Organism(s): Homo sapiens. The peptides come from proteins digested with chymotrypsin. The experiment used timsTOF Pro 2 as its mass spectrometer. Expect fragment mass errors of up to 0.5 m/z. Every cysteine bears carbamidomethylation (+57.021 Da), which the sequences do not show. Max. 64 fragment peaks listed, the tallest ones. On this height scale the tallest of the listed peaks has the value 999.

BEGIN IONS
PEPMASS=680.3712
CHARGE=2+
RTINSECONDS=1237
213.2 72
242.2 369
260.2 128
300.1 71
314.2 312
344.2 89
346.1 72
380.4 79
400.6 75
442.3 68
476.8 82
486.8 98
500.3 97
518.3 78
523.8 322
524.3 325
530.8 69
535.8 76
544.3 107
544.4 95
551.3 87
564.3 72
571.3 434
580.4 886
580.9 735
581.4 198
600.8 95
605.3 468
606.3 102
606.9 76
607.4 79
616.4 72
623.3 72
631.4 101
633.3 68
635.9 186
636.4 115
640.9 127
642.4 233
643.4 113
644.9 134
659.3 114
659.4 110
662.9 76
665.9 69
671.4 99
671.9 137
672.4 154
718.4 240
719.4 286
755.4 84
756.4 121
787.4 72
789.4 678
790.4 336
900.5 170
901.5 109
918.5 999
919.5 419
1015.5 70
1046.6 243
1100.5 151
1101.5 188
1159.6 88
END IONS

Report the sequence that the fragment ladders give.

The 2+ precursor at m/z 680.3712 corresponds to a neutral mass of 1358.728 Da.

Beginning at water plus a proton (19.018), read the y ions from the C-terminus:
y2 260.2: +241.2 = possibly K/Q + L/I
y4 518.3: +258.1 = possibly E + E
y5 605.3: +87.0 = S
y6 718.4: +113.1 = L/I
y7 789.4: +71.0 = A
y8 918.5: +129.1 = E
y9 1046.6: +128.1 = K/Q
y10 1159.6: +113.0 = L/I
End of the y ladder to MH+: 200.1 = possibly A + E, or L/I + S, or T + V

b series, read from the N-terminus, beginning at a proton (1.007):
b 314.2: +313.2 = a stretch that the mass alone does not identify
b 442.3: +128.1 = K/Q
b 571.3: +129.0 = E
b 642.4: +71.1 = A
b 755.4: +113.0 = L/I
b 1100.5: +345.1 = a stretch that the mass alone does not identify
Taking water and the last b ion from MH+ leaves 241.2 = possibly K/Q + L/I

Combined: {200.1}L(K/Q)EALS{258.1}{241.2}. These steps give only the mass of each gap. Each L may be isoleucine.

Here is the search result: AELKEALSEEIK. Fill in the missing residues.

AE weighs 200.080, for the gap of 200.1.
EE weighs 258.085, for the gap of 258.1.
IK weighs 241.179, for the gap of 241.2.
Its calculated mass is 1358.729 Da, and the precursor gives 1358.728.

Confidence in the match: 99%
Peak assignments: 242.2 -> y2-H2O, 260.2 -> y2, 314.2 -> b3, 442.3 -> b4, 500.3 -> y4-H2O, 518.3 -> y4, 523.8 -> y9++, 571.3 -> b5, 580.4 -> y10++, 605.3 -> y5, 606.3 -> y5 13C, 635.9 -> y11-H2O++, 642.4 -> b6, 643.4 -> b6 13C, 644.9 -> y11++, 671.4 -> p-H2O++, 718.4 -> y6, 755.4 -> b7, 789.4 -> y7, 790.4 -> y7 13C, 900.5 -> y8-H2O, 918.5 -> y8, 919.5 -> y8 13C, 1046.6 -> y9, 1100.5 -> b10, 1159.6 -> y10